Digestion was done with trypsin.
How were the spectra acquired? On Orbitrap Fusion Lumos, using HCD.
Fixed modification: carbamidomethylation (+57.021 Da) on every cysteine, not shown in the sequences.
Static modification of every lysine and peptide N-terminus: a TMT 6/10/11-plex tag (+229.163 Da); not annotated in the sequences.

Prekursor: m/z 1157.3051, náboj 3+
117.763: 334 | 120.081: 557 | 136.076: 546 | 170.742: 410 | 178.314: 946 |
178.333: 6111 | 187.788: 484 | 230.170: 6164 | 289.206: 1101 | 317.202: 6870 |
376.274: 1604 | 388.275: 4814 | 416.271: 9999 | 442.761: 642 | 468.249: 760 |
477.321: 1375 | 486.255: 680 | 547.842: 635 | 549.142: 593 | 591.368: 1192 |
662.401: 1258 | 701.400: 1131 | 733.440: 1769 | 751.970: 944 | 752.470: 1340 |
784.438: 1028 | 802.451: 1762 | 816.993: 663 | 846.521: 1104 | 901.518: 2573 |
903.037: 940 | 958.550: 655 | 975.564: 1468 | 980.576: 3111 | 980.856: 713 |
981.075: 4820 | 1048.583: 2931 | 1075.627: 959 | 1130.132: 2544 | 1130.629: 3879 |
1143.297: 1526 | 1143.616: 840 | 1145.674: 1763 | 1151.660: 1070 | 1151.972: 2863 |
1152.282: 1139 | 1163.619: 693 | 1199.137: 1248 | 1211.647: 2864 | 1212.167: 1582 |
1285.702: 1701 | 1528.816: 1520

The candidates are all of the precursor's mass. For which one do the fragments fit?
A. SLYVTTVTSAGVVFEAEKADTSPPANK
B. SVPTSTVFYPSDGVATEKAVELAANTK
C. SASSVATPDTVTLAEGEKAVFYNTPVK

It's B: SVPTSTVFYPSDGVATEKAVELAANTK. Ion types: b and y; matched: 2 for A, 18 for B and 2 for C.

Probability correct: 99%
Peak identities: 416.271 b2, 317.202 b1, 230.170 cleaved tag, 981.075 y15²⁺ iso1, 388.275 a2, 1130.629 y18²⁺ iso1, 980.576 y15²⁺, 1048.583 b8, 1211.647 b9, 901.518 b7, 1130.132 y18²⁺, 733.440 y5, 1145.674 y9, 802.451 b6, 376.274 y1, 975.564 y7, 477.321 y2, 752.470 y10²⁺ iso1, 662.401 y4, 591.368 y3, 701.400 b5, 846.521 y6, 289.206 a1, 784.438 b6-H2O, 751.970 y10²⁺, 486.255 int(PTSTV), 958.550 y7-NH3, 120.081 imm. F, 136.076 imm. Y